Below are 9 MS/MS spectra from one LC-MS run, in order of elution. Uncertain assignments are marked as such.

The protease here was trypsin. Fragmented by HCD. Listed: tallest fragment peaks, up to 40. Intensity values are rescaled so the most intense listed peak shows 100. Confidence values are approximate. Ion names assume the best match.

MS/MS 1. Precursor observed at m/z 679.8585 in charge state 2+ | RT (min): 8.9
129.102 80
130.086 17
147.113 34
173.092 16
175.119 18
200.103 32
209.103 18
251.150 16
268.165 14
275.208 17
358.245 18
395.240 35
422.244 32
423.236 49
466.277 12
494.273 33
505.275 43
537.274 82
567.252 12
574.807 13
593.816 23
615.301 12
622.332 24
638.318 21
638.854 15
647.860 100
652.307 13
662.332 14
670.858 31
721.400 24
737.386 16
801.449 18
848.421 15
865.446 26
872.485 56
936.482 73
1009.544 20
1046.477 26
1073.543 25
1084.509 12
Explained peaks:
ion	m/z
y(1)	147.113
y(2)	275.208
y(3)	422.244
y(4)	537.274
y(5)	638.318
y(6)	737.386
y(7)	865.446
y(8)	936.482
y(9)	1073.543
y(10)^2+	593.816
b(2)	173.092
b(4)	423.236
b(5)	494.273
b(6)	622.332
b(7)	721.400
b(10)	1084.509
y(1)-H2O	129.102
y(1)-NH3	130.086
y(3)-CH4SO	358.245
y(7)-CH4SO	801.449
y(7)-NH3	848.421
y(8)-CH4SO	872.485
y(9)-CH4SO	1009.544
b(3)-H2O	268.165
a(4)	395.240
a(5)	466.277
p-CH4SO^2+	647.860
p-H2O^2+	670.858
AQ internal	200.103
HA internal	209.103
LH internal	251.150
Candidate peptides: {"ATLHAQVTDM[Oxidation]KK": "99%"}
Mods: oxidation on M10; Chemical formula: C57H99N17O19S; Neutral mass: 1357.702 Da; Order taken from the database: A1-T2

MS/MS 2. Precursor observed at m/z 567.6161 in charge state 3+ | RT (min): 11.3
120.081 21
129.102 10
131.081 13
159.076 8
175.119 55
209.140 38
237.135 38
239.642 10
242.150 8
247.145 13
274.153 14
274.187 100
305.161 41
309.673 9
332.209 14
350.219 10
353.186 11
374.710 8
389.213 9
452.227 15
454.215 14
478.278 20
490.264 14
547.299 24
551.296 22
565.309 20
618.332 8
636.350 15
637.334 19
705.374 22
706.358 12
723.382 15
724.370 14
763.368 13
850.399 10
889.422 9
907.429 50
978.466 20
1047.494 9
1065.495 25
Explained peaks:
ion	m/z
y(1)	175.119
y(2)	274.187
y(3)	389.213
y(4)	490.264
y(5)	637.334
y(6)	706.358
y(7)	763.368
y(8)	850.399
y(9)	907.429
y(9)^2+	454.215
y(10)	978.466
y(11)	1065.495
b(2)	237.135
b(3)	350.219
b(4)	478.278
b(4)^2+	239.642
b(5)	565.309
b(6)	636.350
b(7)	723.382
y(9)-H2O	889.422
b(3)-H2O	332.209
b(5)-H2O	547.299
b(5)-H2O^2+	274.153
b(6)-H2O	618.332
b(6)-H2O^2+	309.673
b(7)-H2O	705.374
b(7)-H2O^2+	353.186
b(12)-NH3	1047.494
a(2)	209.140
SA-CO internal	131.081
SA internal	159.076
LQ internal	242.150
imm(F)	120.081
Candidate peptides: {"HVLQSASAGSGS[Dehydrated]FTDVR": "80%", "HVLQSASAGS[Dehydrated]GSFTDVR": "5%"}
Neutral mass: 1699.826 Da

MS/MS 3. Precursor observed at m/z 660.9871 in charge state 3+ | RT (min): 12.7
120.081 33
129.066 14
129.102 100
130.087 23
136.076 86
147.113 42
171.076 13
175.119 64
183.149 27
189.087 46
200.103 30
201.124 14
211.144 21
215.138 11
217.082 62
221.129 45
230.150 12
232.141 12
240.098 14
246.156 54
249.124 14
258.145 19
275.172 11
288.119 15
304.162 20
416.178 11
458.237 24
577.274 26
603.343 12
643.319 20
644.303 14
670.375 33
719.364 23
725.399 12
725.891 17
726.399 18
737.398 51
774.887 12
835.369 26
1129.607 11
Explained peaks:
ion	m/z
y(1)	175.119
y(2)	246.156
y(4)	458.237
y(7)	835.369
y(12)^2+	719.364
b(2)	217.082
b(3)	288.119
b(4)	416.178
y(7)-H3PO4	737.398
y(10)-H3PO4	1129.607
y(12)-H3PO4^2+	670.375
a(2)	189.087
PI-CO internal	183.149
AQ internal	200.103
PI internal	211.144
TK internal	230.150
imm(Y)	136.076
Candidate peptides: {"SEAQQPIYTKPLS[Phospho]PDAR": "95%"}
Mods: phosphorylation on S13; Chemical formula: C83H134N23O31P; Neutral mass: 1979.939 Da; Order taken from the database: S1-E2, P6-K10, P11-S13, P14-D15

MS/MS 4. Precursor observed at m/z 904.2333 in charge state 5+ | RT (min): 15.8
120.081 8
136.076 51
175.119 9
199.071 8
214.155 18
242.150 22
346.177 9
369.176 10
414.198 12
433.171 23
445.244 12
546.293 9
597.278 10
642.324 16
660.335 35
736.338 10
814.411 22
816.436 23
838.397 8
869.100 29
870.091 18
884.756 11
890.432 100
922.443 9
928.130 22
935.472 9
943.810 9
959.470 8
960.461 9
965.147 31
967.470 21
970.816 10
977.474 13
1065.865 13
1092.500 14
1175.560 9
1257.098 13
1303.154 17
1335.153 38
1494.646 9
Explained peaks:
ion	m/z
y(1)	175.119
y(16)^2+	967.470
y(23)^2+	1335.153
y(23)^3+	890.432
y(24)^3+	928.130
y(25)^3+	970.816
y(28)^3+	1065.865
b(3)	346.177
b(4)	445.244
b(5)	546.293
b(6)	660.335
b(8)	814.411
b(9)	977.474
b(10)	1092.500
b(14)	1494.646
y(16)-CH4SO^2+	935.472
b(6)-H2O	642.324
b(9)-H2O	959.470
IQ-CO internal	214.155
IQ internal	242.150
N[Deamidated]GIQ internal	414.198
PGYD internal	433.171
imm(F)	120.081
imm(Y)	136.076
Candidate peptides: {"TPFVTNPGYDTEN[Deamidated]GIQLPGTSHQQPSVGQQM[Oxidation]IFEEHGFRR": "45%", "TPFVTNPGYDTENGIQLPGTSHQQPSVGQQM[Oxidation]IFEEHGFRR at M+1": "20%", "TPFVTNPGYDTENGIQLP[Oxidation]GTSHQQPSVGQQMIFEEHGFRR at M+1": "10%"}
Neutral mass: 4516.130 Da

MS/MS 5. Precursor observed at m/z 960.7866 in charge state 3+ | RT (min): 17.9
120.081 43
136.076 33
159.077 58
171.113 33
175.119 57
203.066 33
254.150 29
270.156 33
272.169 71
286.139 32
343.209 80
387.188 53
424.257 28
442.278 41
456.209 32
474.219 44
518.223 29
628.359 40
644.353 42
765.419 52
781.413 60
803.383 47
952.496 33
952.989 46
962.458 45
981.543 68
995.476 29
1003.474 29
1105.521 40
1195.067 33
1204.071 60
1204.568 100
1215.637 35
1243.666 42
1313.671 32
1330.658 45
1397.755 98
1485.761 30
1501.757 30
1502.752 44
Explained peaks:
ion	m/z
y(1)	175.119
y(2)	272.169
y(3)	343.209
y(4)	442.278
y(5)	644.353
y(6)	781.413
y(10)	1215.637
y(13)	1501.757
y(22)^2+	1204.071
b(2)	159.077
b(4)	387.188
b(5)	474.219
y(22)-H2O^2+	1195.067
b(3)-H2O	254.150
b(5)-H2O	456.209
GL internal	171.113
DS internal	203.066
GLD internal	286.139
PTGFD internal	518.223
imm(F)	120.081
y(22)^2+ isotope	1204.568
y(13) isotope	1502.752
Candidate peptides: {"TGLDSPTGFDSSDVTANSFTVHW[Oxidation]VAPR": "30%"}
Neutral mass: 2879.338 Da

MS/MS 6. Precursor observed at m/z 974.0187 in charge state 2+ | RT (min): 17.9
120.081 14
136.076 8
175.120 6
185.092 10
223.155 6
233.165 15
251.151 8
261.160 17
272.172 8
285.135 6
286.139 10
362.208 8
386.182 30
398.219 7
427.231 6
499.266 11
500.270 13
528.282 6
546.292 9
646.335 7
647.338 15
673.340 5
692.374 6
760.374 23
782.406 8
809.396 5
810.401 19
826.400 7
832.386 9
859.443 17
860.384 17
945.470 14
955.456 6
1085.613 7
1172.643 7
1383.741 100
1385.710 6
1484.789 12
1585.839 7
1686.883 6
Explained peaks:
ion	m/z
y(1)	175.120
y(2)	272.172
y(5)	673.340
y(6)	760.374
y(7)	859.443
y(9)	1085.613
y(10)	1172.643
y(12)	1383.741
y(12)^2+	692.374
y(13)	1484.789
y(14)	1585.839
y(15)	1686.883
b(2)	261.160
b(3)	362.208
b(5)-H2O	546.292
a(2)	233.165
imm(F)	120.081
Candidate peptides: {"FLTTTPNSLLVSW[Oxidation]QAPR": "70%"}
Neutral mass: 1946.023 Da

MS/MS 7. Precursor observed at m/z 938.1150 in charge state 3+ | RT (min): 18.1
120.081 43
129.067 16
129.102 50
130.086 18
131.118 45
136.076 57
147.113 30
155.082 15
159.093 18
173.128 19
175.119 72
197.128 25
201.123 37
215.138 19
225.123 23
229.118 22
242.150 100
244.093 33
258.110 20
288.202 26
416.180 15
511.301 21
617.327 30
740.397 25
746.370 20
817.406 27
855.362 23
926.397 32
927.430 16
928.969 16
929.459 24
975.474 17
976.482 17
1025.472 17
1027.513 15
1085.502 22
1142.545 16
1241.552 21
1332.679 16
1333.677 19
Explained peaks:
ion	m/z
y(1)	175.119
y(6)	855.362
y(7)	926.397
y(8)	1025.472
y(10)	1241.552
y(17)^2+	1085.502
b(4)	416.180
b(2)-H2O	155.082
imm(Y)	136.076
imm(W)	159.093
Candidate peptides: {"ATNELIWLNEKEESEVAYDWSER at M+1": "90%"}
Mods: none; Chemical formula: C124H183N31O44; Neutral mass: 2811.323 Da (M+1 peak); Order taken from the database: A1-E4, W7-E13, S14-E15, Y18-E22

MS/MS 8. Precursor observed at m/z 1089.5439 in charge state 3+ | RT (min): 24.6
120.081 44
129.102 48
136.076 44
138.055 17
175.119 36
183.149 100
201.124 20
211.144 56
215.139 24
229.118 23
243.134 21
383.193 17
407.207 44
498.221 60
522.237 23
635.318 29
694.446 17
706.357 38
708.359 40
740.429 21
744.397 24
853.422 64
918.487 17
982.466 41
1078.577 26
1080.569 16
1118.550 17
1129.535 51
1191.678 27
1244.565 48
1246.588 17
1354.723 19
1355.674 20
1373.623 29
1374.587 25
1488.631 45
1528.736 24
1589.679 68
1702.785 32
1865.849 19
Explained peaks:
ion	m/z
y(1)	175.119
y(3)	407.207
y(4)	522.237
y(5)	635.318
y(6)	706.357
y(7)	853.422
y(8)	982.466
y(9)	1129.535
y(10)	1244.565
y(12)	1488.631
y(13)	1589.679
y(15)	1865.849
y(26)^2+	1528.736
b(2)	211.144
b(7)	708.359
b(9)	918.487
a(2)	183.149
LD-CO internal	201.124
LT internal	215.139
LD internal	229.118
LE internal	243.134
PEGV internal	383.193
PEGVD internal	498.221
PLKLEI internal	694.446
imm(F)	120.081
imm(Y)	136.076
Candidate peptides: {"PLPEGVDPLKLEIYLTDEDFEFALDMTR": "99%"}
Mods: none; Chemical formula: C149H228N32O48S; Neutral mass: 3265.610 Da; Order taken from the database: P1-L2, P3-D7, P8-L9, K10-I13, Y14-L15, D17-E18, M26-T27

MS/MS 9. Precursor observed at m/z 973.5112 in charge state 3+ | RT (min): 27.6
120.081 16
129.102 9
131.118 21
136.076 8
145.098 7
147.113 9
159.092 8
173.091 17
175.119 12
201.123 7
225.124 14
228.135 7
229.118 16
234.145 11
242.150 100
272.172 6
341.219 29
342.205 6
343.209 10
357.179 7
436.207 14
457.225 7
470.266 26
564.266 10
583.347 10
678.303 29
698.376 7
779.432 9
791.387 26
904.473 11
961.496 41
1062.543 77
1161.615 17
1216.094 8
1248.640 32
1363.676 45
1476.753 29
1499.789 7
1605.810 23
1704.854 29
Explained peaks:
ion	m/z
y(1)	147.113
y(2)	234.145
y(4)	436.207
y(5)	564.266
y(6)	678.303
y(7)	791.387
y(8)	904.473
y(9)	961.496
y(10)	1062.543
y(11)	1161.615
y(12)	1248.640
y(13)	1363.676
y(14)	1476.753
y(15)	1605.810
y(16)	1704.854
y(1)-H2O	129.102
VT internal	201.123
LN internal	228.135
Q[Deamidated]V internal	229.118
LLN internal	341.219
LQ[Deamidated]V internal	342.205
Candidate peptides: {"TELADKVSKLQ[Deamidated]VELDSVTGLLNQSDSK": "50%", "TELADKVSKLQVELDSVTGLLNQSDSK at M+1": "40%"}
Neutral mass: 2917.512 Da